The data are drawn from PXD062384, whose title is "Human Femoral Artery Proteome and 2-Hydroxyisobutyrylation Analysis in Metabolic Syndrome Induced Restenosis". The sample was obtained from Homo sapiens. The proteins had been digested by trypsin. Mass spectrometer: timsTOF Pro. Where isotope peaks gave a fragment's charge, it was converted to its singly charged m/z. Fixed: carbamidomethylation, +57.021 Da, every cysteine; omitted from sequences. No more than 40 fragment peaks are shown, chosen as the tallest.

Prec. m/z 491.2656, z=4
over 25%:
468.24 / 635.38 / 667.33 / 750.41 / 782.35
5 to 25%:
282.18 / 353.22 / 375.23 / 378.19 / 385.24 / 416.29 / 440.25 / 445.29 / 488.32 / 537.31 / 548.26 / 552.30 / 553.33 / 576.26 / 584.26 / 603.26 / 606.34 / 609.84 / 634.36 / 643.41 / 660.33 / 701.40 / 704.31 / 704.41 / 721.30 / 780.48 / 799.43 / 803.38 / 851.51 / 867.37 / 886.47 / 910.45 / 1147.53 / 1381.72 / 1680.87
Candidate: PALADIYTEHAHQVVVAK [99%]
Modifications: none
Formula: C89H140N24O26
Calculated monoisotopic mass: 1961.0371 Da
Precursor error: -1.9 ppm
Bond coverage: 9 of 17
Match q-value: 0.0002
Measured neutral mass: 1961.033 Da
Specificity: one end was not made by the enzyme
Order not fixed by the main ion series: P1-L3, T8-H10, Q13-V14, V15-K18
Labelled peaks:
282.18  b3
353.22  b4
416.29  y4
440.25  a5
468.24  b5
609.84  y11++
643.41  y6
660.33  b12++
780.48  y7
851.51  y8
1381.72  y12
1680.87  y15